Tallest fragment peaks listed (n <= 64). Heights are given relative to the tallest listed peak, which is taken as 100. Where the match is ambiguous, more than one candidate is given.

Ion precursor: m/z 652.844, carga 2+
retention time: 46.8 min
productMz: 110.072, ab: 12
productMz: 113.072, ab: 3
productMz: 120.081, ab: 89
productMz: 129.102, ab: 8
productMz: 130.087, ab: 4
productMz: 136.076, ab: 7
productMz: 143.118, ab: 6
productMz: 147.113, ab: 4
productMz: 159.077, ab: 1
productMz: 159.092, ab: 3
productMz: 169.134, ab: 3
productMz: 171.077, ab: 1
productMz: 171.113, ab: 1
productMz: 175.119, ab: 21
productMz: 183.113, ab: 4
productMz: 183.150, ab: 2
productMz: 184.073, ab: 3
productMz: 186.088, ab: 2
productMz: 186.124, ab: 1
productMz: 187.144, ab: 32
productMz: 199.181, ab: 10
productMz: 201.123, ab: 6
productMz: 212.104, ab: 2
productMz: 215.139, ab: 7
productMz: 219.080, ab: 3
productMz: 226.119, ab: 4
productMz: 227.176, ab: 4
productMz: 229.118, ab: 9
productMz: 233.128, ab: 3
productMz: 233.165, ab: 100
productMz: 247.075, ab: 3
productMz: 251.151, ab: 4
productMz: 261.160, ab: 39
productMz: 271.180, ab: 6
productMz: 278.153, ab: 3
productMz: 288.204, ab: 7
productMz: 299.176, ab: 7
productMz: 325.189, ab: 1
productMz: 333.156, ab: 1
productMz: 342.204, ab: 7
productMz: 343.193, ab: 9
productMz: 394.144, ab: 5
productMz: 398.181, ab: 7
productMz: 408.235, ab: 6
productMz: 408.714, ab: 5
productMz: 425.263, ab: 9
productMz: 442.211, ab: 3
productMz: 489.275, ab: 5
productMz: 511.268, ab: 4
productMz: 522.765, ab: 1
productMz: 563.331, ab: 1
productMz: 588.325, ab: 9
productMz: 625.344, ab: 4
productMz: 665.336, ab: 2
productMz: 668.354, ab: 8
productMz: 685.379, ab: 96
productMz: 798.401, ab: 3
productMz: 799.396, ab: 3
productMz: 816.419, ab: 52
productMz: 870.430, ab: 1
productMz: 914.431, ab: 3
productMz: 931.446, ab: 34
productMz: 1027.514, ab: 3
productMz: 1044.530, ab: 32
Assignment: FLLDMPYHIR 99%
Formula: C62H93N15O14S
Monoisotopic mass: 1303.6747 Da
Protein: Platelet-derived growth factor receptor beta (PDGFRB, P09619)
Protein's organism: Homo sapiens
Residues whose order the peaks leave open: F1-L2
Annotation: 175.12 -> y1 | 288.20 -> y2 | 425.26 -> y3 | 588.33 -> y4 | 685.38 -> y5 | 343.19 -> y5²⁺ | 816.42 -> y6 | 408.71 -> y6²⁺ | 931.45 -> y7 | 1044.53 -> y8 | 522.77 -> y8²⁺ | 261.16 -> b2 | 489.28 -> b4 | 271.18 -> y2-NH3 | 408.24 -> y3-NH3 | 668.35 -> y5-NH3 | 799.40 -> y6-NH3 | 233.17 -> a2 | 199.18 -> int LL-CO | 201.12 -> int LD-CO | 219.08 -> int DM-CO | 227.18 -> int LL | 229.12 -> int LD | 247.08 -> int DM | 251.15 -> int HI | 342.20 -> int LLD | 398.18 -> int PYH | 511.27 -> int PYHI | 110.07 -> imm H | 120.08 -> imm F | 136.08 -> imm Y

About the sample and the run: organism=Homo sapiens. The technique used to fragment the peptides was HCD.